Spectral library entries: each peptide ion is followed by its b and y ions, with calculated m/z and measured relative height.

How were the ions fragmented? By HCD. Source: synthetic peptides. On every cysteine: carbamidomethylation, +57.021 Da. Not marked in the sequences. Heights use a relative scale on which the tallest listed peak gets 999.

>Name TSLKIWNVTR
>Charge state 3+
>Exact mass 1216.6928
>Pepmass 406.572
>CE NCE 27
175.119=131 y1
188.121=28 y3^2
189.087=324 b2
272.179=20 b5^2
276.167=438 y2
302.171=6 b3
338.182=21 y5^2
365.218=23 b6^2
375.235=435 y3
394.724=17 y6^2
422.240=13 b7^2
430.266=37 b4
458.772=707 y7^2
489.278=551 y4
515.314=548 y8^2
543.350=90 b5
558.830=725 y9^2
675.357=895 y5
729.429=37 b6
788.441=999 y6
843.472=32 b7
916.536=142 y7
//

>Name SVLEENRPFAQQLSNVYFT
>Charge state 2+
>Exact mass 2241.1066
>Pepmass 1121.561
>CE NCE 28
187.108=484 b2
267.134=434 y2
300.192=242 b3
429.234=255 b4
430.197=110 y3
558.277=58 b5
572.293=152 b10^2
636.323=154 b11^2
643.309=53 y5
700.352=566 b12^2
756.894=286 b13^2
800.410=217 b14^2
828.421=999 b7
843.425=168 y7
857.431=135 b15^2
906.966=824 b16^2
925.474=46 b8
971.483=174 y8
1028.510=243 y17^2
1072.542=298 b9
1143.579=443 b10
1271.638=613 b11
1399.696=495 b12
1414.700=68 y12
1512.781=317 b13
1599.812=200 b14
1684.844=61 y14
1713.855=179 b15
1812.924=209 b16
1813.887=255 y15
1975.987=63 b17
//

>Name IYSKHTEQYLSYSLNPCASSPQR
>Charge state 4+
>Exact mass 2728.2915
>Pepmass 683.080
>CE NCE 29
175.119=35 y1
200.619=8 y3^2
277.155=67 b2
364.187=13 b3
400.230=116 y3
403.185=31 y7^2
430.219=14 b7^2
451.711=999 y8^2
487.262=105 y4
494.248=23 b8^2
508.733=34 y9^2
534.260=13 b13^3
565.275=22 y10^2
574.294=279 y5
575.780=61 b9^2
632.322=77 b10^2
642.320=10 b16^3
645.331=415 y6
675.838=105 b11^2
719.342=19 b18^3
748.353=52 b19^3
757.370=43 b12^2
777.363=9 b20^3
800.886=178 b13^2
805.362=210 y7
857.428=47 b14^2
859.431=20 b7
902.415=487 y8
914.449=171 b15^2
987.489=48 b8
1016.458=35 y9
1150.553=30 b9
1263.637=45 b10
1350.669=25 b11
1513.732=10 b12
//

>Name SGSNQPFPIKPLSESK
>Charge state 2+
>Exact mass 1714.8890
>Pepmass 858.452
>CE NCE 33
145.061=67 b2
147.113=89 y1
232.093=70 b3
234.145=319 y2
346.136=238 b4
450.219=179 y4
474.194=380 b5
499.798=106 y9^2
563.304=38 y5
571.247=52 b6
573.332=24 y10^2
621.858=78 y11^2
660.356=999 y6
685.888=13 y12^2
718.315=120 b7
742.909=36 y13^2
785.399=4 b15^2
786.425=47 y14^2
788.451=285 y7
814.936=18 y15^2
815.368=11 b8
901.535=34 y8
928.452=44 b9
998.588=651 y9
1056.547=19 b10
1145.656=125 y10
1242.709=833 y11
1266.684=21 b12
1353.716=57 b13
1482.759=47 b14
1569.791=11 b15
//

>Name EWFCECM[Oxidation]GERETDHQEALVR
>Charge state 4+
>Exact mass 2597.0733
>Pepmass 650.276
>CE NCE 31
175.119=123 y1
316.129=124 b2
426.738=125 y7^2
458.309=80 y4
587.351=182 y5
616.277=382 y15^3
659.291=450 y16^3
712.635=999 y17^3
715.410=119 y6
761.658=765 y18^3
770.379=100 y13^2
923.912=97 y15^2
1068.449=69 y17^2
//

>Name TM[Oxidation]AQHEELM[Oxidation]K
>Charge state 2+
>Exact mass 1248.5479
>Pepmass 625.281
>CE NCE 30
147.113=951 y1
249.090=999 b2
294.148=687 y2
320.127=258 b3
407.232=197 y3
448.186=172 b4
501.240=956 y8^2
536.275=194 y4
665.317=274 y5
714.288=200 b6
802.376=965 y6
843.330=616 b7
930.435=253 y7
956.414=687 b8
1001.472=956 y8
1103.450=195 b9
//

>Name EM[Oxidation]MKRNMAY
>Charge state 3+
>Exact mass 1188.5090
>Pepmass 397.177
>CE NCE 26
182.081=999 y1
253.118=122 y2
277.085=38 b2
391.703=48 y6^2
403.686=18 b6^2
457.223=134 y7^2
469.206=22 b7^2
504.725=86 b8^2
530.740=89 y8^2
//

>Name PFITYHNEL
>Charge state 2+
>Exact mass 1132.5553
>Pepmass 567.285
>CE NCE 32
132.102=47 y1
245.128=999 b2
358.213=114 b3
375.187=61 y3
380.195=144 b6^2
437.216=194 b7^2
459.260=66 b4
501.738=148 b8^2
512.246=527 y4
622.324=56 b5
675.310=174 y5
776.357=486 y6
873.425=70 b7
889.441=474 y7
1002.468=42 b8
1036.510=367 y8
//

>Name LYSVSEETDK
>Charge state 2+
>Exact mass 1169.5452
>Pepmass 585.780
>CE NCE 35
147.113=224 y1
262.140=88 y2
277.155=258 b2
363.187=204 y3
364.187=118 b3
404.190=21 y7^2
492.230=177 y4
621.273=130 y5
708.305=424 y6
807.373=162 y7
808.372=62 b7
894.405=999 y8
1057.468=158 y9
//